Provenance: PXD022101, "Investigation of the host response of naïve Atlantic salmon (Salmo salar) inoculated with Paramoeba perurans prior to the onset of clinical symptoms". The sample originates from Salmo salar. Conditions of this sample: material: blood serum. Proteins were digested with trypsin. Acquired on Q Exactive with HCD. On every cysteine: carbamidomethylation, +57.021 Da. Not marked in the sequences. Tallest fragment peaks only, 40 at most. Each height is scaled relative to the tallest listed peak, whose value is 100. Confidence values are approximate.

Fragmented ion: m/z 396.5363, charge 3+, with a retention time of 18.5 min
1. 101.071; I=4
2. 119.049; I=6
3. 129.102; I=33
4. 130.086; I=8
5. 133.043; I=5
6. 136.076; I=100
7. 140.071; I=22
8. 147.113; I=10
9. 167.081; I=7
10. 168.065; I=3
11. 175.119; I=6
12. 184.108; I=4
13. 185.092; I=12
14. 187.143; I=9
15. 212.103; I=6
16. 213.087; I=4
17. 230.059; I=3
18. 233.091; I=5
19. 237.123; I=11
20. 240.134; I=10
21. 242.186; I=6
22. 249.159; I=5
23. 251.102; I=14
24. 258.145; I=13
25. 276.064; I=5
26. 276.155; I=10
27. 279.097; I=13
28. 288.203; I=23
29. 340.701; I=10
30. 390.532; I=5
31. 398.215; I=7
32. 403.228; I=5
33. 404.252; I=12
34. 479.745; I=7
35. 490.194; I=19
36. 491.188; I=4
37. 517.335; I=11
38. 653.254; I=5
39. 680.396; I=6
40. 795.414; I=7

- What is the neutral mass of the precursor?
  Neutral mass: 1186.587 Da; formula: (m/z − 1.00728) × 3.

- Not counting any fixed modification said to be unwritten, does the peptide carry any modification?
  No reportable modification.

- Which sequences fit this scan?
  QTYDYLKEK, confident

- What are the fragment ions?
  - a1+, 101.07
- y1-H2O+, 129.10
- y1-NH3+, 130.09
- imm Y, 136.08
- y1+, 147.11
- b2-H2O+, 212.10
- b2-NH3+, 213.09
- LK internal, 242.19
- YD-CO internal, 251.10
- y2-H2O+, 258.15
- y2+, 276.16
- YD internal, 279.10
- y5++, 340.70
- p-H2O+++, 390.53
- y6++, 398.22
- y3+, 404.25
- y7++, 479.75
- b4-H2O+, 490.19
- y4+, 517.34
- b5-H2O+, 653.25
- y5+, 680.40
- y6+, 795.41

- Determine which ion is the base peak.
  The signal at m/z 136.076 corresponds to imm Y, namely the immonium ion of tyrosine.

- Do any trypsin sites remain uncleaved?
  No cut occurred after K7, so the count is 1.

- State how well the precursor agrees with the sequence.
  Compared with the calculated m/z (396.5363), the error amounts to +0.1 ppm.